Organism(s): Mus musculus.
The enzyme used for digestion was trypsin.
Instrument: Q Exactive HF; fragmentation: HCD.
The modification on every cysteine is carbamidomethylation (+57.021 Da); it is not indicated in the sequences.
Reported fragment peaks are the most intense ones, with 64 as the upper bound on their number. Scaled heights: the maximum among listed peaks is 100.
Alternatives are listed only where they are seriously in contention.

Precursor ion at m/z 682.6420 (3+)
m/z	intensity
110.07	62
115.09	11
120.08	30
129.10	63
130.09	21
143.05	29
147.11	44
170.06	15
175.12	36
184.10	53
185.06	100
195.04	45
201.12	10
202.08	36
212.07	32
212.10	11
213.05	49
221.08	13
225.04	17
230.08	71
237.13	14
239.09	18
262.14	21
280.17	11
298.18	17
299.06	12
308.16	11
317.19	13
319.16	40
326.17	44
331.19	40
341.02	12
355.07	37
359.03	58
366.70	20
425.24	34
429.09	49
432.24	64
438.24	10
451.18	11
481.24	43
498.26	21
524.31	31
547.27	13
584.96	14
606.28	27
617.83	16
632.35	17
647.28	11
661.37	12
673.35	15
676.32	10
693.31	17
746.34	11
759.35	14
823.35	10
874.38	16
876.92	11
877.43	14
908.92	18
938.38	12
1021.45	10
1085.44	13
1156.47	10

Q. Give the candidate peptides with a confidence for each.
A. DNPK(succ)VVHAFDM(ox)EDLGDK 0.99

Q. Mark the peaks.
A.
110.07 Imm-H
120.08 Imm-F
129.10 y(1)-18
130.09 y(1)-17
147.11 y(1)
202.08 a(2)
212.07 b(2)-18
213.05 b(2)-17
230.08 b(2)
262.14 y(2)
319.16 y(3)
425.24 int. PK(succ)V
432.24 y(4)
481.24 b(8)^2
524.31 int. PK(succ)VV
547.27 y(5)
606.28 y(15)^3
647.28 y(11)^2
661.37 int. PK(succ)VVH
676.32 y(6)
746.34 y(13)^2
759.35 y(7)-64
823.35 y(7)
874.38 y(8)-64
876.92 y(15)-64^2
877.43 y(15)-64^2 isotope
908.92 y(15)^2
938.38 y(8)
1021.45 y(9)-64
1085.44 y(9)
1156.47 y(10)